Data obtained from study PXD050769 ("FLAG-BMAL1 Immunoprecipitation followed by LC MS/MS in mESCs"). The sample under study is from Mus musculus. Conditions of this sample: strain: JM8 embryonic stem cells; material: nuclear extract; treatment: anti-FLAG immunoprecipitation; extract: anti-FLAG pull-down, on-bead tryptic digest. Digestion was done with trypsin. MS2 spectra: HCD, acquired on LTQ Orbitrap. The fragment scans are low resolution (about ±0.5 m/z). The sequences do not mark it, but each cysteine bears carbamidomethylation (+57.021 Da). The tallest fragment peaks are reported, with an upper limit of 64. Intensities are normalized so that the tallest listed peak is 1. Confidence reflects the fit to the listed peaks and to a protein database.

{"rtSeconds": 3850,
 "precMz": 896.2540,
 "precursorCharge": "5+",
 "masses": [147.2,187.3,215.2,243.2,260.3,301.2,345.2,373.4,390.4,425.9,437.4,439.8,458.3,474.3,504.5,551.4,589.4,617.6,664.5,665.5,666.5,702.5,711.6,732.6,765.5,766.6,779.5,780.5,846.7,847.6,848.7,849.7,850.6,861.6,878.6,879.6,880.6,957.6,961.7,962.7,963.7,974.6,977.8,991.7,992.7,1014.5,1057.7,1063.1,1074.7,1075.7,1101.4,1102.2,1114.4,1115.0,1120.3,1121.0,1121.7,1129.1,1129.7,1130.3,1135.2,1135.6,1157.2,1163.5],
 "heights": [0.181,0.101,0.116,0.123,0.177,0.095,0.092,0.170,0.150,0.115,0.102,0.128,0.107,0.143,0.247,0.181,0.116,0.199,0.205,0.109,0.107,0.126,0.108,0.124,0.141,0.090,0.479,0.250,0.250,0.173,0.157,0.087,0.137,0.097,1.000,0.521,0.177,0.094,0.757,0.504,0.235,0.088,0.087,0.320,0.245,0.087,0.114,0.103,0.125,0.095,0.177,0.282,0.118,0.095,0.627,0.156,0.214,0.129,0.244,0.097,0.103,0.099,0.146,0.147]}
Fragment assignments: y1 at 147.2, y2 at 260.3, y3 at 373.4, y3 2+ at 187.3, y4 at 504.5, y5 at 617.6, y6 at 732.6, y7 at 846.7, y8 at 961.7, y9 at 1074.7, y30 3+ at 1120.3, b4 at 437.4, b5 at 551.4, b6 at 664.5, b7 at 779.5, b7 2+ at 390.4, b8 at 878.6, b8 2+ at 439.8, b9 at 991.7, b11 2+ at 589.4, b13 2+ at 711.6, y9-NH3 at 1057.7, b6 iso1 at 665.5, b7 iso1 at 780.5, y7 iso1 at 847.6, b8 iso1 at 879.6, y8 iso1 at 962.7, b9 iso1 at 992.7, y9 iso1 at 1075.7
Peptide candidates:
1. LGEHNIDVLEGN(deam)EQFINAAKIITHPNFN(deam)GNTLDNDIMLIK: 15%
2. LGEHNIDVLEGNEQFIN(deam)AAKIITHPNFN(deam)GNTLDNDIMLIK: 10%
3. LGEHNIDVLEGNEQFINAAKIITHPNFN(deam)GNTLDN(deam)DIMLIK: 10%
4. LGEHNIDVLEGNEQFINAAKIITHPN(deam)FN(deam)GNTLDNDIMLIK: 10%
Neutral mass: 4476.234 Da